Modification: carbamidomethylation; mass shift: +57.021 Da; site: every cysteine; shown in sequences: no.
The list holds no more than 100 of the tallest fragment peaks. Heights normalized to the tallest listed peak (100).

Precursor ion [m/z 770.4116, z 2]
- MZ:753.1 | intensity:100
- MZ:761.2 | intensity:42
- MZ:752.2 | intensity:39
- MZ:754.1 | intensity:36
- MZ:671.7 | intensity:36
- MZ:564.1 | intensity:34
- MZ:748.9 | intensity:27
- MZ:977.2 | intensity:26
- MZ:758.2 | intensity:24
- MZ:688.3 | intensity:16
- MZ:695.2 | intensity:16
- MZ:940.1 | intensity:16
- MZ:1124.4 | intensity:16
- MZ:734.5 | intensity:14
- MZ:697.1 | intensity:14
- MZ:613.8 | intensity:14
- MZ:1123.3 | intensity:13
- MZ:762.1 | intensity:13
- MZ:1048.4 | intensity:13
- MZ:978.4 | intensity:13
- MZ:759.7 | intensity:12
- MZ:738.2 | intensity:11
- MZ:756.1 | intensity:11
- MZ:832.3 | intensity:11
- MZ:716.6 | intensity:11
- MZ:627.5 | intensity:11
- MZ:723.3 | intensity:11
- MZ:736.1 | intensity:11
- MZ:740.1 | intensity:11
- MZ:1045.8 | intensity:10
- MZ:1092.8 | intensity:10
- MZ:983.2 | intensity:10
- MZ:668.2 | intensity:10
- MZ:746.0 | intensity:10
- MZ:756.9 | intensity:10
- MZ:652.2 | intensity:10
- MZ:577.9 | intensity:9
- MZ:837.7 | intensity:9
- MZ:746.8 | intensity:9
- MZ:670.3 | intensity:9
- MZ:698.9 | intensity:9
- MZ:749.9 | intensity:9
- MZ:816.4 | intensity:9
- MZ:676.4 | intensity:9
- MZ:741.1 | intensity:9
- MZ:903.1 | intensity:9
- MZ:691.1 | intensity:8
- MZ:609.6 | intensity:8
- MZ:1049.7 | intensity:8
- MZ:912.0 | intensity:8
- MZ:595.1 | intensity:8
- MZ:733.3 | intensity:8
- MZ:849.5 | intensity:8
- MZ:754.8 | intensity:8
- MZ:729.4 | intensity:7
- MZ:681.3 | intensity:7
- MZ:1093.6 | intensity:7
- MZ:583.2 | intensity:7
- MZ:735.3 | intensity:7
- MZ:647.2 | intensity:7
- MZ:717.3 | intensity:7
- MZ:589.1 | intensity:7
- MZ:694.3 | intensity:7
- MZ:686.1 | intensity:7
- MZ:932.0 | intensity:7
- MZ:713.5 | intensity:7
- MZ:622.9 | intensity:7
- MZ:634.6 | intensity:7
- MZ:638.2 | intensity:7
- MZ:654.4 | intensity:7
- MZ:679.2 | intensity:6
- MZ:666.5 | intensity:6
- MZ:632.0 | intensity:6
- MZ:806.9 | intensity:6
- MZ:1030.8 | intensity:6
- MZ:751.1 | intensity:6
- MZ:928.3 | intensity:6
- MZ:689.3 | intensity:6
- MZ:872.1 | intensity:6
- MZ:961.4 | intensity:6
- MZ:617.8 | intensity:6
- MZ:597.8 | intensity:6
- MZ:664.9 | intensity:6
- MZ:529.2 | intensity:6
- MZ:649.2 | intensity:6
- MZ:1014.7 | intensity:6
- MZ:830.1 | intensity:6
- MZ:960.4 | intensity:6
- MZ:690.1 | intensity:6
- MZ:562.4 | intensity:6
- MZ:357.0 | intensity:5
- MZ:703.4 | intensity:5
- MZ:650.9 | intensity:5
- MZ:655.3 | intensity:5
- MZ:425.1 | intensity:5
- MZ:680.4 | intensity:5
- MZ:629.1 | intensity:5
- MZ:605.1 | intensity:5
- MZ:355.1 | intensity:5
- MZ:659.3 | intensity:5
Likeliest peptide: YGDRPIYLLNTSK - 90%
Modified residues: none | Calculated mass: 1538.8093 Da | Precursor mass error: -0.4 ppm | Species: Ceratopteris richardii | Residues the ladder does not order: Y1-L8, L9-K13
What each peak is:
y5 562.4
b8-H2O 960.4
b8-NH3 961.4
parent-H2O++ 761.2

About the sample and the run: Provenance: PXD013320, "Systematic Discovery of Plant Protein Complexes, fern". In terms of species, the sample is from Ceratopteris richardii. Native protein complexes of fern (Ceratopteris richardii) frond extract were separated by size exclusion chromatography to profile co-fractionating proteins. Runs are consecutive fractions of a single separation, with no treatment comparison. Sample conditions: run type: fraction series; material: frond extract; extract: native extract, size exclusion chromatography. Digestion: trypsin. The spectra were recorded on Orbitrap Fusion. Fragments were measured at unit resolution, so match them within 0.5 m/z.